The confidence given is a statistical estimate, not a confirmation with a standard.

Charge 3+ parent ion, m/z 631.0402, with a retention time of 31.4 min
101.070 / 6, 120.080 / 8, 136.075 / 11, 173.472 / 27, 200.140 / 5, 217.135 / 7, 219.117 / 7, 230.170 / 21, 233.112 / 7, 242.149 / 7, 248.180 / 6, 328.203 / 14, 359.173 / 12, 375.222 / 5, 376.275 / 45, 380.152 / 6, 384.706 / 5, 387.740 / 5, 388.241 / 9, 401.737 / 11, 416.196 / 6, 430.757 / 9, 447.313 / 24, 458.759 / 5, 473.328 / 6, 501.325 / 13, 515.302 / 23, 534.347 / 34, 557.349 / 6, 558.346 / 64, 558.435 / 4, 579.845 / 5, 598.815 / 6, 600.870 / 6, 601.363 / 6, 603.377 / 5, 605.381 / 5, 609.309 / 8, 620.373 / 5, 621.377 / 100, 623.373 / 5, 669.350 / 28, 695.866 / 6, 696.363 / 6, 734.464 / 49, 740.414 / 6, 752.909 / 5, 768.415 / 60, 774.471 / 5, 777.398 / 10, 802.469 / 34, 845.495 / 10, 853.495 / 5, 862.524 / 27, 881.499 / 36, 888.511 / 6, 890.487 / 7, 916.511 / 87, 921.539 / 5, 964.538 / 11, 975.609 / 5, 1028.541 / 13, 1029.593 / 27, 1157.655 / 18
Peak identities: 376.275 = y1 +K[TMT6plex]; 447.313 = y2 +A; 534.347 = y3 +S; 621.377 = y4 +S; 734.464 = y5 +I; 862.524 = y6 +Q; 975.609 = y7 +I; 388.241 = b2 +[TMT6plex]-AS; 501.325 = b3 +L; 558.346 = b4 +G; 802.469 = b6 +PF; 916.511 = b7 +N; 1029.593 = b8 +I; 1157.655 = b9 +Q; 845.495 = y6-NH3; 473.328 = a3; 774.471 = a6; 888.511 = a7; 242.149 = internal IQ; 359.173 = internal PFN; 416.196 = internal GPFN; 101.070 = imm(Q); 120.080 = imm(F); 230.170 = cleaved tag
Suggested sequence: [TMT6plex]-ASLGPFNIQISSAK[TMT6plex] 99%
Modified residues: a TMT 6/10/11-plex tag on the N-terminus and a TMT 6/10/11-plex tag on K14
Matched intensity: 60%
Backbone bonds with an ion: 11 of 13
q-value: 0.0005
Protein match: Chitin-binding type-2 domain-containing protein (CHLRE_08g363100v5, A0A2K3DGN6)
Organism: Chlamydomonas reinhardtii
Precursor neutral mass: 1890.099 Da

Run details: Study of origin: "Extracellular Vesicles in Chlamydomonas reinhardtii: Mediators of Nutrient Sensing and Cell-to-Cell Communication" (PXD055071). Taxonomy: Chlamydomonas reinhardtii. Sample conditions: material: extracellular vesicles from culture medium. For digestion, trypsin was used. Fragmentation was carried out by HCD, with Orbitrap Fusion as the instrument.